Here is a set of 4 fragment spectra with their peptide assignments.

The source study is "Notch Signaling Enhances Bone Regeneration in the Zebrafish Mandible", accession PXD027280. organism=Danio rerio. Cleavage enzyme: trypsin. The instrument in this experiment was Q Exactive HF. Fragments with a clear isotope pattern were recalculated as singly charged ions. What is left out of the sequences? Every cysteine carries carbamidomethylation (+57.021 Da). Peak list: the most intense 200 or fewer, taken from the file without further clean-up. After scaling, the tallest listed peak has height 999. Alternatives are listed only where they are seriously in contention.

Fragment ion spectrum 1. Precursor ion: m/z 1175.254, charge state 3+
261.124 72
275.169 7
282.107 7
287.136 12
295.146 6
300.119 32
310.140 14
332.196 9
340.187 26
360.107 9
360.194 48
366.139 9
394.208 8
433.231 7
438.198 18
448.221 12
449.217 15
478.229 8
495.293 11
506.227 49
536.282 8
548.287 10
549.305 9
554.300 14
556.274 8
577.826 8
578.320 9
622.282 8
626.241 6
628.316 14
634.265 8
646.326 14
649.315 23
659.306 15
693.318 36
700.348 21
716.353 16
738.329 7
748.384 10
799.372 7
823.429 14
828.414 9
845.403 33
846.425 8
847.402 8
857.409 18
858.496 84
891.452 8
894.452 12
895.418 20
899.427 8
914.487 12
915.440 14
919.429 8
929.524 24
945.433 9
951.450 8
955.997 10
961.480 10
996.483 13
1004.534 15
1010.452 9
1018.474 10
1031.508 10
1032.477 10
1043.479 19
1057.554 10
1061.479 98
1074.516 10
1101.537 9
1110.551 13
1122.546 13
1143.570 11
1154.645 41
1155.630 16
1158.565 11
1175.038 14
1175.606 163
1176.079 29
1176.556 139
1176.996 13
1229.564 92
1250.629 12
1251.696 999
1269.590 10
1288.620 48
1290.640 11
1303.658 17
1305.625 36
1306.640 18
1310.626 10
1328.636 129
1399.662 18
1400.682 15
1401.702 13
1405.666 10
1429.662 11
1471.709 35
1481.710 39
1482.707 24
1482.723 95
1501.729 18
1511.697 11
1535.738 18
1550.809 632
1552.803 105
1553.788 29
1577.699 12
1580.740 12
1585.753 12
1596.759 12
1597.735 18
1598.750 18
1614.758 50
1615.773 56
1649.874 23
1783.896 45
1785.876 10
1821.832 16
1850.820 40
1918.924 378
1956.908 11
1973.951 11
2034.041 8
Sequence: YGVGEPLESEPAVATNPYVPSDPPQAPEVTAITK
Reliability: 90%
Modifications: none | Residues whose order the peaks leave open: Y1-E5, P6-L7, S9-E10, P11-A12, T15-N16, P17-Y18, P20-D22, P24-Q25, P27-K34
Marked peaks: y8+ at 858.50 | y9+ +A at 929.52 | y11+ +PQ at 1154.65 | y11++ at 577.83 | y12+ +P at 1251.70 | y15+ +PSD at 1550.81 | y16+ +V at 1649.87 | b5+ at 506.23 | b7+ +PL at 716.35 | b8+ +E at 845.40 | b10+ +SE at 1061.48 | b12+ +PA at 1229.56 | b13+ +V at 1328.64 | b14+ +A at 1399.66 | b16+ +TN at 1614.76 | b19+ +PYV at 1973.95 | b10-H2O+ at 1043.48 | b13-H2O+ at 1310.63 | b15-H2O+ at 1482.72 | b16-H2O+ at 1596.76 | b16-NH3+ at 1597.74 | b19-NH3+ at 1956.91 | a5+ at 478.23 | PY internal at 261.12 | PSD-H2O internal at 282.11 | ATN internal at 287.14 | PSD internal at 300.12 | DPP internal at 310.14 | EPL internal at 340.19 | PYV internal at 360.19 | PPQA internal at 394.21 | DPPQ internal at 438.20 | PSDPPQ internal at 622.28 | PYVPSD internal at 659.31 | b16-NH3+ 13C at 1598.75 | b16+ 13C at 1615.77

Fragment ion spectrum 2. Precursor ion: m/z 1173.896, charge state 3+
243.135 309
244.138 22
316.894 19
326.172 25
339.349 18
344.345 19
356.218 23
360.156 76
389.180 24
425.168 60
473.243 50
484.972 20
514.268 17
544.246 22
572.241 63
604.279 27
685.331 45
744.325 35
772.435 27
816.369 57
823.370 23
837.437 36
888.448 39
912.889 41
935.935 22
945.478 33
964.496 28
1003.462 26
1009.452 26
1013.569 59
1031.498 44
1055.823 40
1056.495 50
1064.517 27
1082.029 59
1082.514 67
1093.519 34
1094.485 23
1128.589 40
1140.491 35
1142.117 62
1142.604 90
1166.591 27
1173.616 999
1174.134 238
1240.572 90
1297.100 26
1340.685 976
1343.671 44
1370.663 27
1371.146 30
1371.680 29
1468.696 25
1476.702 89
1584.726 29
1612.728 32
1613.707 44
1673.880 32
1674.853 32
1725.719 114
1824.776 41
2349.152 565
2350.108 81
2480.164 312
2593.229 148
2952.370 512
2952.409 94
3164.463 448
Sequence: EILPDPDFIMWTGDDTPHVPDDQLGEQAVLR
Reliability: 99%
Modifications: none | Residues whose order the peaks leave open: E1-I2, P4-D5, P6-D7, G13-D14, D15-T16, P17-V19, P20-D21, Q23-L24, G25-R31
Marked peaks: y7+ at 772.44 | y9+ +QL at 1013.57 | y10+ +D at 1128.59 | y12+ +PD at 1340.69 | y15+ +PHV at 1673.88 | y15++ at 837.44 | y17++ +DT at 945.48 | y19++ +GD at 1031.50 | y20++ +T at 1082.03 | y21+ +W at 2349.15 | y22+ +M at 2480.16 | y22++ at 1240.57 | y23+ +I at 2593.23 | y23++ at 1297.10 | y24++ +F at 1370.66 | y26+ +PD at 2952.37 | y26++ at 1476.70 | y28+ +PD at 3164.46 | b2+ +EI at 243.14 | b3+ +L at 356.22 | b14-H2O+ at 1612.73 | LPD internal at 326.17 | PDF internal at 360.16 | PDPD internal at 425.17 | PDFI internal at 473.24 | PDPDF internal at 572.24 | PDFIM internal at 604.28 | b2+ 13C at 244.14

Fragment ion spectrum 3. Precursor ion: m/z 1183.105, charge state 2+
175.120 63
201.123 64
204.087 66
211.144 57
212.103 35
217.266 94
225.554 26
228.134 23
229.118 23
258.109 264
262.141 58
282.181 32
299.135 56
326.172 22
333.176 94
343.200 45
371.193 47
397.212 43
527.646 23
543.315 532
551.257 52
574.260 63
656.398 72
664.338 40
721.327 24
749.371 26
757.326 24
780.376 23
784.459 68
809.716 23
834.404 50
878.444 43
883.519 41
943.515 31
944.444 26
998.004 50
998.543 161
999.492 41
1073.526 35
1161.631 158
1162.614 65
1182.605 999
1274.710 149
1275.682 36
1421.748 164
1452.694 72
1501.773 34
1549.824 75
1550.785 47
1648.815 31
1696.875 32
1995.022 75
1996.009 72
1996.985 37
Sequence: AADLPNSFQFLYDVQLPIADK
Reliability: 99%
Modifications: none | Residues whose order the peaks leave open: A1-D3, P5-S7, P17-I18, D20-K21
Marked peaks: y2+ +DK at 262.14 | y3+ +A at 333.18 | y5+ +PI at 543.32 | y6+ +L at 656.40 | y7+ +Q at 784.46 | y8+ +V at 883.52 | y9+ +D at 998.54 | y10+ +Y at 1161.63 | y11+ +L at 1274.71 | y12+ +F at 1421.75 | y13+ +Q at 1549.82 | y14+ +F at 1696.88 | y17+ +PNS at 1995.02 | y17++ at 998.00 | b3+ +AAD at 258.11 | b4+ +L at 371.19 | b9+ at 944.44 | b10-H2O+ at 1073.53 | a4+ at 343.20 | DL-CO internal at 201.12 | LP internal at 211.14 | PN internal at 212.10 | VQ internal at 228.13 | DL internal at 229.12 | PIA internal at 282.18 | PNS internal at 299.14 | DLP internal at 326.17 | PNSFQ internal at 574.26 | PNSFQF internal at 721.33 | y17+ 13C at 1996.01

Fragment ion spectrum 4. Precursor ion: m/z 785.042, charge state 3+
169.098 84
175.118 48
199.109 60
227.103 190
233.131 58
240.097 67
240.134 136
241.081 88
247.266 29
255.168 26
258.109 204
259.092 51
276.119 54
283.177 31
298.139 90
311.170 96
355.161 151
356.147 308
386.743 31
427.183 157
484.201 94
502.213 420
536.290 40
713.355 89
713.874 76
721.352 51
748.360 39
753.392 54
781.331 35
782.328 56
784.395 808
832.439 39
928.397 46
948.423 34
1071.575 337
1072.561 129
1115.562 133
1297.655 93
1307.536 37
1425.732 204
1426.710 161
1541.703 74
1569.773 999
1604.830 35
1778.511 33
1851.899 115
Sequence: APAAPNRPPAQPEQPAEEPEEQ
Reliability: 90%
Modifications: none | Residues whose order the peaks leave open: A1-P2, P5-Q11, P12-E13, P15-E18, P19-E20, E21-Q22
Marked peaks: y2+ +EQ at 276.12 | y4+ +PE at 502.21 | y8+ at 928.40 | b2+ +AP at 169.10 | b3+ +A at 240.13 | b4+ +A at 311.17 | b11+ at 1071.58 | b11++ at 536.29 | b13+ +PE at 1297.66 | b14+ +Q at 1425.73 | b14++ at 713.36 | b18+ at 1851.90 | y2-H2O+ at 258.11 | y2-NH3+ at 259.09 | y4-H2O+ at 484.20 | b15-NH3++ at 753.39 | a4+ at 283.18 | PAE internal at 298.14 | QPE internal at 355.16 | EEP internal at 356.15 | PAEE internal at 427.18